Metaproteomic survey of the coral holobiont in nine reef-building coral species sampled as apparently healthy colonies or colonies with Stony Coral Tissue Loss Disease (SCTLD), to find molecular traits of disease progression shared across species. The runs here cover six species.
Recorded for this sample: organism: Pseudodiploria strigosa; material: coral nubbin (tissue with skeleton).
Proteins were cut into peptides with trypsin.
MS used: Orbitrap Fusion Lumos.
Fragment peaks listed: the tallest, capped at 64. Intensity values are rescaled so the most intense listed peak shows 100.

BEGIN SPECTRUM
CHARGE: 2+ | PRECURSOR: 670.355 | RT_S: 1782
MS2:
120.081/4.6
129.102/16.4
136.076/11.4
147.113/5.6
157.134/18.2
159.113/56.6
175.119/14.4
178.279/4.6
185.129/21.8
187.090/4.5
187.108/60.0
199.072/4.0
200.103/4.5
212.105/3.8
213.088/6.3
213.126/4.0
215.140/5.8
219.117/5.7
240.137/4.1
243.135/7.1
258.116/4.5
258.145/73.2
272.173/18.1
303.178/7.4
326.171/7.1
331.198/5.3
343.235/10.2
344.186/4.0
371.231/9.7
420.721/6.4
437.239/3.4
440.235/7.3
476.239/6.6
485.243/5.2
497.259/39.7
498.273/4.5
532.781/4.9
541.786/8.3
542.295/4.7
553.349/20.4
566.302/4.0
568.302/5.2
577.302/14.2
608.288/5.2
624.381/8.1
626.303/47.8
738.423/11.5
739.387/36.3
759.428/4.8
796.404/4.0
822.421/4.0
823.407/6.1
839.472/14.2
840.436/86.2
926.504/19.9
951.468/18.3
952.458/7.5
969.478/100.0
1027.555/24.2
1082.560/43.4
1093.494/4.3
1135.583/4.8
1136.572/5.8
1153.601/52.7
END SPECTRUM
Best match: SVALETLEGHQR 99%
Elemental formula: C56H94N18O20; Calculated monoisotopic mass: 1338.6892 Da; Matched intensity: 77%; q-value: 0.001; Observed mass: 1338.695 Da; Residues the ladder does not order: S1-V2
What each peak is: 157.134: internal-AL-CO, 159.113: a2, 175.119: y1, 185.129: internal-AL, 187.108: b2, 215.140: internal-TL, 240.137: b3-H2O, 243.135: internal-LE, 258.145: b3, 303.178: y2, 343.235: a4, 371.231: b4, 420.721: y7++, 440.235: y3, 476.239: y8-H2O++, 485.243: y8++, 497.259: y4, 532.781: y9-H2O++, 541.786: y9++, 568.302: y10-H2O++, 577.302: y10++, 608.288: y5-H2O, 626.303: y5, 739.387: y6, 822.421: y7-H2O, 823.407: y7-NH3, 840.436: y7, 951.468: y8-H2O, 952.458: y8-NH3, 969.478: y8, 1082.560: y9, 1135.583: y10-H2O, 1136.572: y10-NH3, 1153.601: y10